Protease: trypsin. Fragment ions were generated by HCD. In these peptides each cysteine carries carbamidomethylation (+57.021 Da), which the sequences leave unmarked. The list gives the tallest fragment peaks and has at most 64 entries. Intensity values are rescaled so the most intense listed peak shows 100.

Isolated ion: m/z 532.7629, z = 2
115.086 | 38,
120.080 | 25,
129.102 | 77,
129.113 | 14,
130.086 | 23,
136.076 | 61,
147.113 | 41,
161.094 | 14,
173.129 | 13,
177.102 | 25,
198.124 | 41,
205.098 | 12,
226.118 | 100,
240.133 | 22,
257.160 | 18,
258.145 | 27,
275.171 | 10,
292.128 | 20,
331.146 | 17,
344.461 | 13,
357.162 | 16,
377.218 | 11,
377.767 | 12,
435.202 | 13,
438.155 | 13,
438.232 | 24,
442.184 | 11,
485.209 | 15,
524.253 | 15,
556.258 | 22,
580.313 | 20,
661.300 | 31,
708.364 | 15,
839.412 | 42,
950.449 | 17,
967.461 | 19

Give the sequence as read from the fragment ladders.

The neutral mass calculated from the precursor m/z 532.7629 and charge 2+ is 1063.511 Da.

y series, reading in from the C-terminus, initial value water plus a proton (19.018):
y1 147.113: +128.095 = K
y2 275.171: +128.058 = Q
y3 438.232: +163.061 = Y
y5 580.313: +142.081 = perhaps A + A
y6 708.364: +128.051 = Q
y7 839.412: +131.048 = M
y8 967.461: +128.049 = Q
The whole peptide (MH+) lies 97.06 above the last y ion, matching P

b series read N-terminus first; origin at a proton (1.007):
b2 226.118: +225.111 = a gap that fits P + Q (order open)
b3 357.162: +131.044 = M
b4 485.209: +128.047 = Q
b5 556.258: +71.049 = A

Across the two ladders, b 556.258 to the complement of y 438.232: 71.04 = A

PQMQAAYQK matches; calculated mass 1063.512 Da.

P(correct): 99%
Ions assigned:
b2	226.118
y1-H2O	129.102
imm(Y)	136.076
y7	839.412
a2	198.124
y1	147.113
y2-NH3	258.145
y3	438.232
y1-NH3	130.086
b5	556.258
int. YQ	292.128
y5	580.313
y8	967.461
y2-H2O	257.160
y8-NH3	950.449
b3	357.162
b4	485.209
y6	708.364
parent-NH3 2+	524.253
y2	275.171